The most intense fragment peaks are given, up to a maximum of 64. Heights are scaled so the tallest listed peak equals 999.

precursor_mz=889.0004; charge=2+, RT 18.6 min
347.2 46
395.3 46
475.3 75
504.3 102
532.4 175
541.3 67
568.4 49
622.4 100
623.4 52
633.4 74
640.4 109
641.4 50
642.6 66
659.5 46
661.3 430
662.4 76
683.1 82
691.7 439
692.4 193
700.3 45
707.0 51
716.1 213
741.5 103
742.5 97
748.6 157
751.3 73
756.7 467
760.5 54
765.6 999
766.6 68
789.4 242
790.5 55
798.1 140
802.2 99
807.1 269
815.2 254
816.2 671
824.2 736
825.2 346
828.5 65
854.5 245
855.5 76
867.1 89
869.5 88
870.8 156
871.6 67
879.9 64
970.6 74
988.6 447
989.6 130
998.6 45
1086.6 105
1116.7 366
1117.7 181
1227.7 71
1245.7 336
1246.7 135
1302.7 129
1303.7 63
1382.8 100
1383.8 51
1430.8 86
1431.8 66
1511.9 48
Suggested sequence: YTLDFYLK(+14.02)PFVKTK
Chance of being right: 0.65
Precursor neutral mass: 1775.986 Da
Interpreted peaks: 700.3 = y11++; 640.4 = b5; 1302.7 = b10; 765.6 = b12++; 816.2 = b13++; 1382.8 = y11-NH3; 1511.9 = b12-H2O; 622.4 = y5 or b5-H2O; 756.7 = y12++ or b12-H2O++; 879.9 = precursor-H2O++; 641.4 = b5 isotope; 1303.7 = b10 isotope

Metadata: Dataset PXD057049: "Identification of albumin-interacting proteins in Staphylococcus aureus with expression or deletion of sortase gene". The sample analysed here came from Staphylococcus aureus. Recorded for this sample: genotype: wild type; treatment: albumin bait; extract: albumin pull-down. Digestion was done with trypsin. The fragmentation method was CID, and the measurements were made on LTQ Orbitrap Elite. Expect fragment mass errors of up to 0.5 m/z.